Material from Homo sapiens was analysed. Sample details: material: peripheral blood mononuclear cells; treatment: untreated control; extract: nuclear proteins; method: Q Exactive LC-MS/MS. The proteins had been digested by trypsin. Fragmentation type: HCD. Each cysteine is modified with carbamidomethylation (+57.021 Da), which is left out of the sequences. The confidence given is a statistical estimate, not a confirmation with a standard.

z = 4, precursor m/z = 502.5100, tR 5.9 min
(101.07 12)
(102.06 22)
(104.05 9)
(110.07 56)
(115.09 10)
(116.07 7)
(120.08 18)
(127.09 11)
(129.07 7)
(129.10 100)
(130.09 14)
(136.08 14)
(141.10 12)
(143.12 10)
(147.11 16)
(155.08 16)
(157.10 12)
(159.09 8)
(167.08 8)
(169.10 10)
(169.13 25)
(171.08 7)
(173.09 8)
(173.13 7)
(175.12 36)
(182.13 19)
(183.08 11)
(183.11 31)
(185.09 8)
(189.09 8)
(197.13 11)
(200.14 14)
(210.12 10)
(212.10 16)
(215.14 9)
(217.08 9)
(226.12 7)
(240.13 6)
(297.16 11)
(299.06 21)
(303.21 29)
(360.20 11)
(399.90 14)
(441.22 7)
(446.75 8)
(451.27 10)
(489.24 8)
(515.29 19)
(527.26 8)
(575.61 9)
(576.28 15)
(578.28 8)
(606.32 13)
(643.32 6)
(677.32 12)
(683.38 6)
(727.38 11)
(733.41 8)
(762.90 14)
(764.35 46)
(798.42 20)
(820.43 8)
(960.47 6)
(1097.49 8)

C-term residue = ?
R (arginine).

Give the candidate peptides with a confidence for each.
QVSPAASLRHPVSTSENAR
Probability: 90%

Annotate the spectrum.
imm. H: 110.07
y7: 764.35
y1: 175.12
imm. E: 102.06
y15(2+): 798.42
b10-H2O(2+): 515.29
y5: 576.28
a2: 200.14
y14(2+): 762.90
a1: 101.07
y6: 677.32
b3-H2O: 297.16
y13(2+): 727.38
y3: 360.20
b2-H2O: 210.12
y4: 489.24
b9-H2O(2+): 446.75
PAA internal: 240.13
y9: 960.47

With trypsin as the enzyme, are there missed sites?
Missed sites: 1, after R9.